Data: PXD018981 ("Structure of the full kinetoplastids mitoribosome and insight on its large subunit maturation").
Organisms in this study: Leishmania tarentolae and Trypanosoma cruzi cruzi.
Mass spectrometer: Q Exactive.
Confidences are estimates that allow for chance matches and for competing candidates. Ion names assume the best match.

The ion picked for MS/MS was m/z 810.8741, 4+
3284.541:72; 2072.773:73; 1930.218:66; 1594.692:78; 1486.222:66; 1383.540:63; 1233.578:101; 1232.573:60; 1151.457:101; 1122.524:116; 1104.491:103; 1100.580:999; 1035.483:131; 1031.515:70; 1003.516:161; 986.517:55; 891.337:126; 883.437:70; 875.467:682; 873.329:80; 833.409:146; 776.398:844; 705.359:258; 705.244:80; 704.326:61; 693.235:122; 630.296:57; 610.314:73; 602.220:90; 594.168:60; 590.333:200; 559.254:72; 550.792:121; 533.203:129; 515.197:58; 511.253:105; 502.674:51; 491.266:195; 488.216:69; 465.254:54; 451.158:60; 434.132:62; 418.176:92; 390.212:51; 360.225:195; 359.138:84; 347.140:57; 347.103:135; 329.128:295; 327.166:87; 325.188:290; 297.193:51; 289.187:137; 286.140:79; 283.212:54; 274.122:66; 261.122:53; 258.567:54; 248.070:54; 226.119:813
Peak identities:
289.19: y3 +AAK
360.23: y4 +A
491.27: y5 +M
590.33: y6 +V
705.36: y7 +D
776.40: y8 +A
875.47: y9 +V
1003.52: y10 +Q
1100.58: y11 +P
550.79: y11++
347.14: b3 +VSC[+57.0215]
418.18: b4 +A
533.20: b5 +D
693.24: b6 +C[+57.0215]
891.34: b8 +PT
1151.46: b10 +PY
1594.69: b14
329.13: b3-H2O
515.20: b5-H2O
873.33: b8-H2O
226.12: internal-QP
248.07: internal-SC[+57.0215]
261.12: internal-PY
274.12: internal-MAA
286.14: internal-VAD
325.19: internal-PQV
347.10: internal-C[+57.0215]AD
359.14: internal-C[+57.0215]PT
434.13: internal-SC[+57.0215]AD
511.25: internal-PQVAD
610.31: internal-PQVADV
Sequence: VSC[+57.0215]ADC[+57.0215]PTPYSKDIEMASQPQVADVMAAAK (confidence 0.99)
PTMs: carbamidomethylation on C3 and carbamidomethylation on C6 | Monoisotopic mass: 3239.4607 Da | Precursor mass error: +2.0 ppm | Intensity explained: 76% | Measured neutral mass: 3239.467 Da | Residues the ladder does not order: V1-C3, P7-T8, P9-Y10, S11-I14, E15-Q19, A28-K30